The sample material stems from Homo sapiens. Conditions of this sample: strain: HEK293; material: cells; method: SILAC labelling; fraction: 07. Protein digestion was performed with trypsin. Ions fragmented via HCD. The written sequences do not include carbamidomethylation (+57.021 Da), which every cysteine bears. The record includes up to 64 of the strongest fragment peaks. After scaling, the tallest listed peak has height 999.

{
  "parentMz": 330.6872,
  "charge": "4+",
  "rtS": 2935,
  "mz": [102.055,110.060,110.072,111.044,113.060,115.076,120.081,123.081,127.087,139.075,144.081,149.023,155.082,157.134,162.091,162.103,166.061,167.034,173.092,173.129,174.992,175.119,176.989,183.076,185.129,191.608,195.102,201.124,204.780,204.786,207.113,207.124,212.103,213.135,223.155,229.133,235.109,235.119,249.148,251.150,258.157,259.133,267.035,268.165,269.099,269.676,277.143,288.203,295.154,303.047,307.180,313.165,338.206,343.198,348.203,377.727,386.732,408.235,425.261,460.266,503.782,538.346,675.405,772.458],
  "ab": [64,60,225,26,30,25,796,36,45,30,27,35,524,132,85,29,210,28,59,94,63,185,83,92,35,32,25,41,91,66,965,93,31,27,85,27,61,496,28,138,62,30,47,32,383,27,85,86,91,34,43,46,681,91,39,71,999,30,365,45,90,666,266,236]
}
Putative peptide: EALSFPHLHLR
Match confidence: 99%
Modifications: none | Formula: C61H94N18O15 | Calculated monoisotopic mass: 1318.7146 Da | Precursor error: +3.8 ppm | Matched intensity: 74% | Taxon: Homo sapiens
Interpreted peaks: 386.73 is y6++; 207.11 is internal SF-CO; 120.08 is imm(F); 338.21 is y5++; 538.35 is y4; 235.12 is internal PH; 425.26 is y3; 675.41 is y5; 772.46 is y6; 110.07 is imm(H); 175.12 is y1; 251.15 is internal HL; 157.13 is internal AL-CO; 173.13 is internal LS-CO; 207.12 is internal PH-CO; 183.08 is b2-H2O; 503.78 is y8++; 288.20 is y2; 223.16 is internal HL-CO; 102.06 is a1; 258.16 is y6+++; 235.11 is internal SF; 173.09 is a2; 460.27 is y7++; 307.18 is y7+++; 201.12 is internal LS; 348.20 is internal PHL; 185.13 is internal AL; 408.24 is y3-NH3; 213.14 is y3++; 269.68 is y4++